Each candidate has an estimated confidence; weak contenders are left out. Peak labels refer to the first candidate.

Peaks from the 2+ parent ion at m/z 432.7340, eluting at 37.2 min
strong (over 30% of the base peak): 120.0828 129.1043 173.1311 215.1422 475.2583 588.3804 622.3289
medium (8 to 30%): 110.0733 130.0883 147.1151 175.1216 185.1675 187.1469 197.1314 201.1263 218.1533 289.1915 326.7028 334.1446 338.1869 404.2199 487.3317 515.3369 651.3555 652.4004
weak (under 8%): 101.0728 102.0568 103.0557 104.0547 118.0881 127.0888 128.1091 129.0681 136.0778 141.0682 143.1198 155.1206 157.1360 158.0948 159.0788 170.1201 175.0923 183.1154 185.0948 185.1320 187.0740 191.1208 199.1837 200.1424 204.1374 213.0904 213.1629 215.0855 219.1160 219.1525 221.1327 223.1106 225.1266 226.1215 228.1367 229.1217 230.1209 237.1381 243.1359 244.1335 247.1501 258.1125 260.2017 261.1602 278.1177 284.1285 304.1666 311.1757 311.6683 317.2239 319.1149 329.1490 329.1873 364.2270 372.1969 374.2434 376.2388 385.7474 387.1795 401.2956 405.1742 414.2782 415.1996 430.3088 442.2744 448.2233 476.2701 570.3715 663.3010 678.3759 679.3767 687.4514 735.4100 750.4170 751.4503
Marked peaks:
102.0568  a1
120.0828  immonium F
129.1043  y1-H2O
130.0883  y1-NH3
147.1151  y1
200.1424  y2-H2O
201.1263  y2-NH3
215.1422  a2
218.1533  y2
225.1266  b2-H2O
243.1359  b2
258.1125  internal-ADA
289.1915  y3
311.6683  y6^2+
329.1490  internal-ADAA
334.1446  internal-FAD
372.1969  b3-H2O
404.2199  y4
475.2583  y5
622.3289  y6
735.4100  y7
Interpretation: ELFADAAK [very strong, 99%]
Modified residues: none
Formula: C39H61N9O13
Calculated mass: 863.4389 Da
Share of listed intensity explained: 41%
Cleavages seen: 7 of 7
Source protein: MFS transporter (CNY62_11115, A0A1D2KWD8)
Order not fixed by the main ion series: none

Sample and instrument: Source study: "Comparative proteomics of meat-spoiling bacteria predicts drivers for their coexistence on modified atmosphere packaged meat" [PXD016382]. Experimental condition: material: bacterial cells; medium: meat simulation medium; time: exponential growth phase. Proteins were subjected to digestion with trypsin. Acquisition details: instrument Q Exactive HF-X, fragmentation HCD.